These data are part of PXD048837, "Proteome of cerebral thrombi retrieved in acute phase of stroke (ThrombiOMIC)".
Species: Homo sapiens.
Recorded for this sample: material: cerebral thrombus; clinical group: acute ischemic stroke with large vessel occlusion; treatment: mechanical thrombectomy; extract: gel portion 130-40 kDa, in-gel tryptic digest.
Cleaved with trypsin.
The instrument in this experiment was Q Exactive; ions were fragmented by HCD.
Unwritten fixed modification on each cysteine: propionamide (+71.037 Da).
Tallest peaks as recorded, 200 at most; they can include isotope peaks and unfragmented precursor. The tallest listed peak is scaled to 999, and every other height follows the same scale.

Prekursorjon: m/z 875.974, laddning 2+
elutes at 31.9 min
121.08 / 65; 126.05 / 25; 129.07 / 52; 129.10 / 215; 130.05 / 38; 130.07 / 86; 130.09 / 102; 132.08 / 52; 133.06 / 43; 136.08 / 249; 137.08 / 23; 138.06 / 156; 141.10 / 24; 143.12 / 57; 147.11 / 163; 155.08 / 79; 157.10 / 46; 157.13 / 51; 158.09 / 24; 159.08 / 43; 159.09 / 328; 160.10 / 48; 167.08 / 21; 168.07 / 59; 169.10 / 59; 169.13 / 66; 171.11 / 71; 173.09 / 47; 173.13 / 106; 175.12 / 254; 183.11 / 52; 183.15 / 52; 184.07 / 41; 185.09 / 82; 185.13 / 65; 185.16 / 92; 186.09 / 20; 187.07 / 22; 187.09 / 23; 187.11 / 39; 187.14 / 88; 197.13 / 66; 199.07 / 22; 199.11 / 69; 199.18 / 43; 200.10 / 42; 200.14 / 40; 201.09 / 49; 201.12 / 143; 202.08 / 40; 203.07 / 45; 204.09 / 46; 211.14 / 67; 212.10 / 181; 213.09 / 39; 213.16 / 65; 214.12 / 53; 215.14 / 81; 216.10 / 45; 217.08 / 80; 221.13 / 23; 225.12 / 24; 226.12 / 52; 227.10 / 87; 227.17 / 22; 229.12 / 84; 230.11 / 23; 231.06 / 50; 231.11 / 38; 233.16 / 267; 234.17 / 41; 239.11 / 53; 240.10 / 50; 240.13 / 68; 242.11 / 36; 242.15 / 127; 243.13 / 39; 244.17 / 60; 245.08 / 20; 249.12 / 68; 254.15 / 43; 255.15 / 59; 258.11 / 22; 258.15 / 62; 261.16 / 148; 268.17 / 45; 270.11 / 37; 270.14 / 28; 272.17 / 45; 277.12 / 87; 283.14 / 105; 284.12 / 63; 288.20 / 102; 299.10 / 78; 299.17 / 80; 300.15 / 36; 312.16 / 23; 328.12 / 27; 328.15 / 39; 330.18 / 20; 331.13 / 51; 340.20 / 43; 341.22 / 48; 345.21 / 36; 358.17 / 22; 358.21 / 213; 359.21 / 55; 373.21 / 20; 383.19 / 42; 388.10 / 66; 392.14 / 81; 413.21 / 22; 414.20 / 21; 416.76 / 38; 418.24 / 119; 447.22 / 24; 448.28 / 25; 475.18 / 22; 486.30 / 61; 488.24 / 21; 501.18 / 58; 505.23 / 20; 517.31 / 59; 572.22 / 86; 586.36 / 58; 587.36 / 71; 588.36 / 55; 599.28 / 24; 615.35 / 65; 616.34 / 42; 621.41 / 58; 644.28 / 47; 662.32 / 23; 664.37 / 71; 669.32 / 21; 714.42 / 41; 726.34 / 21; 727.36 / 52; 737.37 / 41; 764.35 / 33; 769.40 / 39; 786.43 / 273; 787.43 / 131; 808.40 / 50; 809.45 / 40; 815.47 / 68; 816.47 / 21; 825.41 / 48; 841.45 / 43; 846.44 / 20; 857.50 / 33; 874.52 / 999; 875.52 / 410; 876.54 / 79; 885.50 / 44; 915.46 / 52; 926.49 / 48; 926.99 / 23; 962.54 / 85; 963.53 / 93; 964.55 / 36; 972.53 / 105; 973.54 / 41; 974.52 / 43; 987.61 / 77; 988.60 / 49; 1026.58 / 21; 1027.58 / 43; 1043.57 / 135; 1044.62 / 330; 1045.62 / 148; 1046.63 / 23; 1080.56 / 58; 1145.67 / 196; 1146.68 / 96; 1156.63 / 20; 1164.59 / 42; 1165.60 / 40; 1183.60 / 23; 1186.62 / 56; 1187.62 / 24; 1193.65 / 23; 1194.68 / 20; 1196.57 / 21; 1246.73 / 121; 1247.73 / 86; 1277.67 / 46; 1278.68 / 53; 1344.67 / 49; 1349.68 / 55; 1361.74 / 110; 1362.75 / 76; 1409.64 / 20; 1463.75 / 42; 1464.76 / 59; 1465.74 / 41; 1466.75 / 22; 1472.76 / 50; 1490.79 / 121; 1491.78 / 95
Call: IFEDTTGLPLFVGSVR
Posterior probability: 0.99
Other contenders: none close
Elemental formula: C81H127N19O24 | Calculated mass: 1749.9301 Da | Backbone bonds with an ion: 10 of 15 | Observed mass: 1749.933 Da | Peptide ends: one end was not made by the enzyme | Stretches of unproven order: I1-F2, L8-L10, G13-V15
Peak identities: 1044.62 = y10, 233.16 = a2, 175.12 = y1, 1145.67 = y11, 1045.62 = y10 iso1, 261.16 = b2, 1490.79 = y14, 1246.73 = y12, 418.24 = y4, 1361.74 = y13, 1146.68 = y11 iso1, 1491.78 = y14 iso1, 1247.73 = y12 iso1, 392.14 = internal FED, 987.61 = y9, 1362.75 = y13 iso1, 664.37 = y6, 615.35 = y12-NH3++, 517.31 = y5, 1472.76 = y14-H2O, 988.60 = y9 iso1, 268.17 = internal GLP, 1027.58 = y10-NH3, 234.17 = a2 iso1, 737.37 = y14-NH3++, 764.35 = b7, 158.09 = y1-NH3, 1046.63 = y10 iso2, 505.23 = b4, 373.21 = internal TTGL